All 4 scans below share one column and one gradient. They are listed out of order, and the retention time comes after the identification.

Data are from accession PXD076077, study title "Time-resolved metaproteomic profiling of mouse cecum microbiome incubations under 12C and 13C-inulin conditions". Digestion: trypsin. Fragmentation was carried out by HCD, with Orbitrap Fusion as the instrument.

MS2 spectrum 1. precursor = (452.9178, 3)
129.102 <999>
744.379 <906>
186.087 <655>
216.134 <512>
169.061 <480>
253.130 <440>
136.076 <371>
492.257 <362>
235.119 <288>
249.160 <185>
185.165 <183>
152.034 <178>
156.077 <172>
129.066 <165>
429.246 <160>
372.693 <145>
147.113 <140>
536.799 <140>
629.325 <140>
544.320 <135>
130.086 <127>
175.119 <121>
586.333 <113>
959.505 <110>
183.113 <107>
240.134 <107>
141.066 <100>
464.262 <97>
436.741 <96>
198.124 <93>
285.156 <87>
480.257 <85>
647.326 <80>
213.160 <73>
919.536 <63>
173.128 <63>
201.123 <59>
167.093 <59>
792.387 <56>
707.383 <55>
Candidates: {"GQVLSKPGSIHPH": 0.99}
Assignments: y1 (156.077), b2-NH3 (169.061), int(LS-CO) (173.128), int(LS-H2O) (183.113), int(VL-CO) (185.165), b2 (186.087), int(SK-H2O) (198.124), int(LS) (201.123), int(VL) (213.160), int(SK) (216.134), y2-H2O (235.119), y2 (253.130), b3 (285.156), y7^2 (372.693), y8^2 (436.741), y9^2 (480.257), int(PGSIH) (492.257), y10^2 (536.799), y11^2 (586.333), y6 (647.326), y7 (744.379), y9 (959.505)
Elution time: 10.5 minutes

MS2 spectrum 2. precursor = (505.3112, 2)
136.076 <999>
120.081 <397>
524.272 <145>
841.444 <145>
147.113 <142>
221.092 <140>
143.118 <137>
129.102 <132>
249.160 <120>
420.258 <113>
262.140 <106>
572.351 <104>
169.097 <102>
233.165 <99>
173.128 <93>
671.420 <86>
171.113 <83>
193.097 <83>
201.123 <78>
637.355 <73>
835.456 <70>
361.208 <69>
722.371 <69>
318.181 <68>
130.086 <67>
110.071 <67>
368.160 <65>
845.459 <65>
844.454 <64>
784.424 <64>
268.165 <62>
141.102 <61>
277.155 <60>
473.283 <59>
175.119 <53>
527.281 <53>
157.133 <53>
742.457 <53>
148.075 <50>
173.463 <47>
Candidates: {"GLPAVVAINR": 0.99}
Assignments: a2 (143.118), b2 (171.113), y1 (175.119), b3 (268.165), y8^2 (420.258), y4 (473.283), y5 (572.351), y6 (671.420), y7 (742.457)
Elution time: 39.8 minutes

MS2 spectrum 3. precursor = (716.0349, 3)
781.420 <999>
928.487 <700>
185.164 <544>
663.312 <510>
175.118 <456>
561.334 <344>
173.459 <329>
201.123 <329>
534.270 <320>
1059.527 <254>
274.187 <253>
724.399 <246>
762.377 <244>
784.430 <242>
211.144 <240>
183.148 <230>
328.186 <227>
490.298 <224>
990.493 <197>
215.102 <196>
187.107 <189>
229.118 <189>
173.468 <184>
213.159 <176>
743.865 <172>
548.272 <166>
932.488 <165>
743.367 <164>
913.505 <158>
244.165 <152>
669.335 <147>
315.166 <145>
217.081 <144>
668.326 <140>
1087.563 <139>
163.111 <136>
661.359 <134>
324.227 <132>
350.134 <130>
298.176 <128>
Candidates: {"VIN(+0.98)SFVPLSEMFGYATTLR": 0.98}
Assignments: y1 (175.118), int(PL-CO) (183.148), a2 (185.164), int(LS) (201.123), int(PL) (211.144), b2 (213.159), int(SE) (217.081), int(IN(+0.98)) (229.118), int(PLS) (298.176), b3 (328.186), int(N(+0.98)SF) (350.134), y4 (490.298), y5 (561.334), b6 (661.359), y6 (724.399), y13^2 (743.367), y13^2+i (743.865), y7 (781.420), y8 (928.487), y9 (1059.527), b10 (1087.563)
Elution time: 79.9 minutes

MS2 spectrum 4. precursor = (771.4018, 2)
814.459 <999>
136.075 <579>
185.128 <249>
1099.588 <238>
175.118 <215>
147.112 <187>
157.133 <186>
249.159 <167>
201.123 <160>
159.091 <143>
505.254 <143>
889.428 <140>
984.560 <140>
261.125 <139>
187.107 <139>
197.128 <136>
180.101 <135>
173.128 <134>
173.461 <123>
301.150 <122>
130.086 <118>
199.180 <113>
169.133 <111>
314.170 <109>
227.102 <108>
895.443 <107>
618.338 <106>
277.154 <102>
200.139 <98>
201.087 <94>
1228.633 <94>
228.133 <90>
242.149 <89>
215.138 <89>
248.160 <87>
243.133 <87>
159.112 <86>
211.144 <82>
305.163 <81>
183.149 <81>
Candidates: {"LAEEN(+0.98)GIPVLGIC(+57.02)R": 0.99}
Assignments: a2 (157.133), y1 (175.118), b2 (185.128), b3 (314.170), y4 (505.254), y5 (618.338), y7 (814.459), y9 (984.560), y10 (1099.588), y11 (1228.633)
Elution time: 56.5 minutes